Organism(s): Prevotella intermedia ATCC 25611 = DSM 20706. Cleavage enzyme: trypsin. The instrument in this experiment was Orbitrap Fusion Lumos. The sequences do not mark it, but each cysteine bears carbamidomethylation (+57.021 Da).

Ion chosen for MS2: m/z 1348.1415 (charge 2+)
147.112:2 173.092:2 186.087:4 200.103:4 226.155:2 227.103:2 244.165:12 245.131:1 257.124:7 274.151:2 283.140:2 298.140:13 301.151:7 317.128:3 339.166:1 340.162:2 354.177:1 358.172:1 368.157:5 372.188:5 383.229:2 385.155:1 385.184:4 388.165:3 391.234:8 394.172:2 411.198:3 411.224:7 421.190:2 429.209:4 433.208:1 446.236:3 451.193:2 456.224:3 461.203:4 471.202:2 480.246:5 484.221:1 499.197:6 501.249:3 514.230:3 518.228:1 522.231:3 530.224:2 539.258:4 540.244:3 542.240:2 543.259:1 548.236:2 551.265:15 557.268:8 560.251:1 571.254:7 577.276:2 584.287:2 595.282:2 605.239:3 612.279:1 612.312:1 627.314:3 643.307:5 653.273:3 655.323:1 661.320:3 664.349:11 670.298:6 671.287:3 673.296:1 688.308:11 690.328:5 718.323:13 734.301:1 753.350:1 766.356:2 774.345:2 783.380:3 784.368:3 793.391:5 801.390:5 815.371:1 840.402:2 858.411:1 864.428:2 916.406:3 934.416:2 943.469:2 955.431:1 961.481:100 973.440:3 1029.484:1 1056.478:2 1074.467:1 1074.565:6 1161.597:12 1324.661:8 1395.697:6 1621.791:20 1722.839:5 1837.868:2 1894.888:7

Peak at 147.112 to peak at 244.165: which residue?
A difference of 97.053 is observed; it matches proline (P), residue mass 97.053.

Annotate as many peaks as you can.
147.112 [y1]; 244.165 [y2]; 391.234 [y3]; 551.265 [y4]; 664.349 [y5]; 793.391 [y6]; 864.428 [y7]; 961.481 [y8]; 1074.565 [y9]; 1161.597 [y10]; 1324.661 [y11]; 1395.697 [y12]; 1621.791 [y14]; 1722.839 [y15]; 1837.868 [y16]; 1894.888 [y17]; 173.092 [b2]; 301.151 [b3]; 372.188 [b4]; 429.209 [b5]; 557.268 [b6]; 688.308 [b7]; 801.390 [b8]; 858.411 [b9]; 973.440 [b10]; 226.155 [y2-H2O]; 943.469 [y8-H2O]; 283.140 [b3-H2O]; 354.177 [b4-H2O]; 411.198 [b5-H2O]; 539.258 [b6-H2O]; 540.244 [b6-NH3]; 670.298 [b7-H2O]; 671.287 [b7-NH3]; 783.380 [b8-H2O]; 784.368 [b8-NH3]; 840.402 [b9-H2O]; 955.431 [b10-H2O]; 1056.478 [b11-H2O]; 186.087 [int GQ]; 200.103 [int AQ]; 227.103 [int PE]; 245.131 [int ML]; 257.124 [int QAG]; 298.140 [int PEA]; 317.128 [int GQM]; 385.184 [int QAGQ]; 388.165 [int AGQM]; 411.224 [int IPAE]; 421.190 [int ICF]; 461.203 [int PEAY]; 548.236 [int PEAYS]; 571.254 [int PAEIC]; 661.320 [int PEAYSI]; 718.323 [int PAEICF]

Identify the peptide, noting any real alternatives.
TAQAGQMLGDTPEAYSIPAEICFPK (prob. 99%)